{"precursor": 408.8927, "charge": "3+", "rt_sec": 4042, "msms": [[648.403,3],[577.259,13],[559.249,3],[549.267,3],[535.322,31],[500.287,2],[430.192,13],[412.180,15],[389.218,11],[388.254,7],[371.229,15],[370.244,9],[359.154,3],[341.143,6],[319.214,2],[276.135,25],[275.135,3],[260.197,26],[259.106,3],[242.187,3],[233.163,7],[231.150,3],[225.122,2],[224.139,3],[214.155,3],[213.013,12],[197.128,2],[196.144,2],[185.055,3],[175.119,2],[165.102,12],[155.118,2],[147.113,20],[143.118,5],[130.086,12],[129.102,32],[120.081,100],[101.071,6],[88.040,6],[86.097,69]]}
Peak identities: immonium F = 120.081, immonium L/I = 86.097, y1-H2O = 129.102, y4 = 535.322, y2 = 260.197, int FQ = 276.135, y1 = 147.113, y3-NH3 = 371.229, b4-H2O = 412.180, b5 = 577.259, b4 = 430.192, y1-NH3 = 130.086, int LFQ = 389.218, y3-H2O = 370.244, y3 = 388.254, b3-H2O = 341.143, a1 = 88.040, immonium Q = 101.071, y5 = 648.403, b3 = 359.154, y2-H2O = 242.187, a5 = 549.267, b5-H2O = 559.249
Assignment: DDKAFLFQLK
Probability: 0.99
Mods: none
Elemental formula: C58H89N13O16
Theoretical neutral mass: 1223.6550 Da
Explained intensity: 86%
Backbone bonds with an ion: 7 of 9
Order not fixed by the main ion series: D1-K3

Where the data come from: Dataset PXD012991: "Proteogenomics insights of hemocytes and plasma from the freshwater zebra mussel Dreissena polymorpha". Organism(s): Dreissena polymorpha. The enzyme used for digestion was trypsin. For these measurements the instrument was Q Exactive.